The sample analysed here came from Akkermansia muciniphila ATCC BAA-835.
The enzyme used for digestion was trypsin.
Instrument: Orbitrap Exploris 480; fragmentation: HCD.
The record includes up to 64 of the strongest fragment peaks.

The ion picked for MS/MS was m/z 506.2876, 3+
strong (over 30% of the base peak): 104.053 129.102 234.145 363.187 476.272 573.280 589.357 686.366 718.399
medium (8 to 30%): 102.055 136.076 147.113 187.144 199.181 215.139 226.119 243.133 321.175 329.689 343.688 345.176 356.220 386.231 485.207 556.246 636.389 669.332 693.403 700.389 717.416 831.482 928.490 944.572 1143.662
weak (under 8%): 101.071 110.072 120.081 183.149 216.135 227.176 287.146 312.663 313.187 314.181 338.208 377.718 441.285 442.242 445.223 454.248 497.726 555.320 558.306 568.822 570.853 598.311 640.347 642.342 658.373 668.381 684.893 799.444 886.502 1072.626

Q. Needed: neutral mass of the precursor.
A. 1515.841 Da, where the mass equals 3 times (m/z − 1.00728).

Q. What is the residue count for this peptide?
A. Number of residues: 13.

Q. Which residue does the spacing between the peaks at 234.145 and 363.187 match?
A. Gap of 129.042 observed, consistent with residue mass 129.043 for glutamine (Q) with deamidation.

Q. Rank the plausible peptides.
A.
1) MNKAQLIELIQ[+0.9840]SK (0.99)

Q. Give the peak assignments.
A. [(718.399, "y6"), (686.366, "b6"), (104.053, "imm M"), (589.357, "y5"), (234.145, "y2"), (476.272, "y4"), (129.102, "y1-H2O"), (363.187, "y3"), (573.280, "b5"), (345.176, "y3-H2O"), (831.482, "y7"), (243.133, "int IE"), (700.389, "y6-H2O"), (693.403, "y12^2+"), (199.181, "int LI-CO"), (669.332, "b6-NH3"), (1143.662, "y10"), (356.220, "int LIE"), (215.139, "int IE-CO"), (636.389, "y11^2+"), (102.055, "imm E"), (147.113, "y1"), (944.572, "y8"), (343.688, "b6^2+"), (928.490, "b8"), (658.373, "a6"), (445.223, "b4"), (313.187, "int AQL"), (227.176, "int LI"), (799.444, "b7"), (1072.626, "y9"), (441.285, "int KAQL"), (314.181, "int NKA"), (338.208, "int LIE-H2O"), (442.242, "int NKAQ"), (216.135, "y2-H2O"), (101.071, "imm Q"), (287.146, "b5^2+"), (684.893, "y12-NH3^2+")]

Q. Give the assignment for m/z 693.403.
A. The ion observed at m/z 693.403 is y12^2+. It represents the last 12 residues (NKAQLIELIQSK), charge 2+.

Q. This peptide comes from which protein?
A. Histone family protein DNA-binding protein (Amuc_1896, B2UNJ4), residues 1 to 13.

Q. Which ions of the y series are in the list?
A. y1, y2, y3, y4, y5, y6, y7, y8, y9, y10, y11 and y12.